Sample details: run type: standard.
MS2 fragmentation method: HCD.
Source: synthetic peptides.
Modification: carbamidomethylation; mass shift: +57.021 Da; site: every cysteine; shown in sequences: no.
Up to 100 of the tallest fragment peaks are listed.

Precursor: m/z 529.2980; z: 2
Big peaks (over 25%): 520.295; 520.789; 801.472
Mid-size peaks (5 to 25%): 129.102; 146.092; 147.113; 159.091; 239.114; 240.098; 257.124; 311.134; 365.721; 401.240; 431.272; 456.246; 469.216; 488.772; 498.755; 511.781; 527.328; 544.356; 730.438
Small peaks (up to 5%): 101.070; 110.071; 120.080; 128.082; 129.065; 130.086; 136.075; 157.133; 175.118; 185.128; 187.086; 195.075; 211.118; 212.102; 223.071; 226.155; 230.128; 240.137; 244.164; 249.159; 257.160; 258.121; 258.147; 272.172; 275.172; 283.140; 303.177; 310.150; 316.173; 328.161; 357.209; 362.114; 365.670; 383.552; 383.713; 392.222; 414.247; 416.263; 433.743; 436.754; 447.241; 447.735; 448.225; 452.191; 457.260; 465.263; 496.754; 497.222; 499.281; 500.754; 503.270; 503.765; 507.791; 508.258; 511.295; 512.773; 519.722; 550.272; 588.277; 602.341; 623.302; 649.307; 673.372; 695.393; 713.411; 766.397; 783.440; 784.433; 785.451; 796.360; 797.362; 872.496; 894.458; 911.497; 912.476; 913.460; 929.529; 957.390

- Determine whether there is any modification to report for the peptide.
  No, none.

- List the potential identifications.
  QQAWLRQK (prob. 0.99)

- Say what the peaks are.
  147.113 is y1 +K; 275.172 is y2 +Q; 431.272 is y3 +R; 544.356 is y4 +L; 730.438 is y5 +W; 365.721 is y5 2+; 801.472 is y6 +A; 401.240 is y6 2+; 929.529 is y7 +Q; 257.124 is b2 +QQ; 328.161 is b3 +A; 456.246 is b7 2+; 129.102 is y1-H2O; 130.086 is y1-NH3; 257.160 is y2-H2O; 258.147 is y2-NH3; 414.247 is y3-NH3; 527.328 is y4-NH3; 713.411 is y5-NH3; 357.209 is y5-NH3 2+; 239.114 is b2-H2O; 240.098 is b2-NH3; 310.150 is b3-H2O; 311.134 is b3-NH3; 766.397 is b6-NH3; 894.458 is b7-NH3; 447.241 is b7-H2O 2+; 447.735 is b7-NH3 2+; 101.070 is a1; 520.295 is prec-H2O 2+; 520.789 is prec-NH3 2+; 159.091 is immonium W

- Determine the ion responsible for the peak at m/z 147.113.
  At m/z 147.113: y1, corresponding to the last residue (K), charge 1+.

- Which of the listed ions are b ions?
  b2, b3 and b7.